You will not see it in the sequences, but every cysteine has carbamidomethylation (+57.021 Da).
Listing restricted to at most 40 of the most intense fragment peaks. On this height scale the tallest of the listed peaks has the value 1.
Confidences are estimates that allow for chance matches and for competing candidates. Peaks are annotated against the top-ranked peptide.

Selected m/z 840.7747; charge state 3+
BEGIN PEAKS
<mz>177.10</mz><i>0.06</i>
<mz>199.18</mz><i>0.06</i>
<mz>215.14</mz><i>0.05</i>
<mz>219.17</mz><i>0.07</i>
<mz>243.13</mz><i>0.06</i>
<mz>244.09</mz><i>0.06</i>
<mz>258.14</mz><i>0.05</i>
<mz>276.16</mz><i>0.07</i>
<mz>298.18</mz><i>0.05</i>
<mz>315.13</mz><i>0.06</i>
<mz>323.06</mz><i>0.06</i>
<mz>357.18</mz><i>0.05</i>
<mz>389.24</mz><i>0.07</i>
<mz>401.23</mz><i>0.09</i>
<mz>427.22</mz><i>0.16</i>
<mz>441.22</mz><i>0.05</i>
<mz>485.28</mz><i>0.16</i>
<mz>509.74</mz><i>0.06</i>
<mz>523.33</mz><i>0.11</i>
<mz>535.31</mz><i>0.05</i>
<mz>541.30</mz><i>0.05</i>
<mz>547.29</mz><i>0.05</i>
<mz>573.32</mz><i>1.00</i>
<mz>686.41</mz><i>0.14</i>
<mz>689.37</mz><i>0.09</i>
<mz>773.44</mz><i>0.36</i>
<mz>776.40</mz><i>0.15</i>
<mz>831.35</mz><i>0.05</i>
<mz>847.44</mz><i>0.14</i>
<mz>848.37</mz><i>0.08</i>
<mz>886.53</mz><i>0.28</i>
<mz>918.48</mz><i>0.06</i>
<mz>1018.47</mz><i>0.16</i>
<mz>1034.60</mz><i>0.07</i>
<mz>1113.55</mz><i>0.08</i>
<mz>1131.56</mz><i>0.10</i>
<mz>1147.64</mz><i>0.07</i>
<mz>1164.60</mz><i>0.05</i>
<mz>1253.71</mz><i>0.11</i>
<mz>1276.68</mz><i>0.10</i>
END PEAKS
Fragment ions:
215.14 internal-LE-CO
243.13 internal-LE
244.09 internal-NE
258.14 y2-H2O
276.16 y2
298.18 internal-SIP
357.18 internal-LEN
389.24 y3
427.22 internal-PSIE
573.32 y5
686.41 y6
773.44 y7
848.37 b8
886.53 y8
1018.47 b10
1113.55 b11-H2O
1131.56 b11
1147.64 y10
1276.68 y11
Best hit: TSSTEVNEVALLENFLSIPSIEK
Match confidence: 0.99
Lower-ranked matches: none close
Modifications: none
Explained intensity: 65%
Cleavages seen: 11 of 22
Measured neutral mass: 2519.302 Da

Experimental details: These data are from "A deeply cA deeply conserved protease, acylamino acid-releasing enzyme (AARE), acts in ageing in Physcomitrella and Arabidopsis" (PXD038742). The sample: organism: Physcomitrella patens. The peptides result from digestion with trypsin. The peptides were measured on Q Exactive.